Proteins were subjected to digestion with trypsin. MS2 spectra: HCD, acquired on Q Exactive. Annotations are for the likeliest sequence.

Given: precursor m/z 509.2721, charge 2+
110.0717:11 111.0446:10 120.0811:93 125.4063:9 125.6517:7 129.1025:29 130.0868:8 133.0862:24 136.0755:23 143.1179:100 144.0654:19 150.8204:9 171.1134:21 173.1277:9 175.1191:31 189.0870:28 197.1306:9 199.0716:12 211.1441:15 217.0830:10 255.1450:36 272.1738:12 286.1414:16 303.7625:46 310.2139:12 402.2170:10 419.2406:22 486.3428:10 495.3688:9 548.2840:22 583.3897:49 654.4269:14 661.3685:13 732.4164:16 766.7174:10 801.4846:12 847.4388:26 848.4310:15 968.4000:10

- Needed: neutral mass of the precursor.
  The neutral mass is 1016.530 Da, from (m/z − 1.00728) × 2.

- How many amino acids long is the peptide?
  It contains 9 residues.

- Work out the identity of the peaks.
  175.1191	y1
272.1738	y2
419.2406	y3
548.2840	y4
661.3685	y5
732.4164	y6
847.4388	y7
171.1134	b2
286.1414	b3
255.1450	y2-NH3
402.2170	y3-NH3
143.1179	a2
120.0811	imm. F

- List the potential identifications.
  {"GIDAIEFPR": "99%"}